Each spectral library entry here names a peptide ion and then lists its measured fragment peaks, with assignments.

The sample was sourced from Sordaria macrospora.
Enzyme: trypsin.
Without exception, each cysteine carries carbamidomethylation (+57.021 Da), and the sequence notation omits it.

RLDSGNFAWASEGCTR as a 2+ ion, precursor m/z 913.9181
m/z 126.442 intensiteit 4
m/z 138.055 intensiteit 4
m/z 157.108 intensiteit 3 y1-H2O
m/z 175.119 intensiteit 18 y1
m/z 259.139 intensiteit 4 y2-NH3
m/z 270.192 intensiteit 5 b2
m/z 368.191 intensiteit 7 b3-NH3
m/z 385.219 intensiteit 82 b3
m/z 476.188 intensiteit 3 y4-NH3
m/z 493.218 intensiteit 45 y4
m/z 644.301 intensiteit 4
m/z 692.258 intensiteit 4 y6-NH3
m/z 757.387 intensiteit 4
m/z 780.332 intensiteit 4 y7
m/z 861.416 intensiteit 14 b8
m/z 868.903 intensiteit 8
m/z 892.396 intensiteit 7
m/z 905.412 intensiteit 29 parent-NH3^2
m/z 905.903 intensiteit 100
m/z 906.388 intensiteit 12
m/z 967.401 intensiteit 8
m/z 1037.433 intensiteit 6 y9
m/z 1047.499 intensiteit 5 b9
m/z 1048.486 intensiteit 11
m/z 1118.519 intensiteit 4 b10
m/z 1119.521 intensiteit 13
m/z 1206.556 intensiteit 4
m/z 1307.589 intensiteit 9
m/z 1334.583 intensiteit 12
m/z 1335.616 intensiteit 31
m/z 1356.571 intensiteit 5
m/z 1392.601 intensiteit 5
m/z 1425.579 intensiteit 3 y13-NH3
m/z 1442.613 intensiteit 43 y13
m/z 1443.616 intensiteit 75 y13+i
m/z 1558.601 intensiteit 13
m/z 1625.690 intensiteit 6
m/z 1653.702 intensiteit 6 y15-NH3
m/z 1671.676 intensiteit 17
m/z 1768.748 intensiteit 4
Conf.: secure